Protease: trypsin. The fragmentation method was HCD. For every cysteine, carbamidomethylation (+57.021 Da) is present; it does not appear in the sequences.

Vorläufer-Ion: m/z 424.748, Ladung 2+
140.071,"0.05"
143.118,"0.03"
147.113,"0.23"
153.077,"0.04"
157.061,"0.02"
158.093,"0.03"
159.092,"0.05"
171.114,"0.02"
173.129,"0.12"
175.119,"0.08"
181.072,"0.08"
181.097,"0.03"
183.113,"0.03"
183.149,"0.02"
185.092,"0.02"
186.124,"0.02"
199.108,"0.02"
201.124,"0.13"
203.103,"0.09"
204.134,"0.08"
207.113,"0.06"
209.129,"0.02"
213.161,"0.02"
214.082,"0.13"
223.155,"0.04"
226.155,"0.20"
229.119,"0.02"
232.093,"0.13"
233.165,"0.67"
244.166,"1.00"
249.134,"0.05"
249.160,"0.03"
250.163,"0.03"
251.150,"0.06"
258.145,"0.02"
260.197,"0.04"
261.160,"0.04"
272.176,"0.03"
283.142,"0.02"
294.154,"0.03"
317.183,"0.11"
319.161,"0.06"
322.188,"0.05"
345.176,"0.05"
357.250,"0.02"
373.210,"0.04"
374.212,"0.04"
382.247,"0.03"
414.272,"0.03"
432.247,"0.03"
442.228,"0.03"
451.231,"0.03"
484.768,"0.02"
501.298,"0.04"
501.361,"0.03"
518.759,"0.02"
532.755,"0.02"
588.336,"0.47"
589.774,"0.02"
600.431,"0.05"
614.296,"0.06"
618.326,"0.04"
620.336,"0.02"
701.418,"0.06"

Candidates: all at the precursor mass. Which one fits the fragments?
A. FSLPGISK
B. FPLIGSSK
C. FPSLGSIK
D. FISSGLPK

Option D: FISSGLPK. Ion types: b and y; matched: 3 for A, 2 for B, 3 for C and 7 for D.

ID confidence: 0.99
Labelled peaks: 244.166 [y2], 233.165 [a2], 588.336 [y6], 147.113 [y1], 226.155 [y2-H2O], 201.124 [int(IS)], 214.082 [int(SSG-H2O)], 232.093 [int(SSG)], 173.129 [int(IS-CO)], 701.418 [y7], 345.176 [int(ISSG)], 261.160 [b2], 143.118 [int(GL-CO)], 183.113 [int(IS-H2O)], 414.272 [y4], 171.114 [int(GL)], 258.145 [int(SGL)], 357.250 [y3]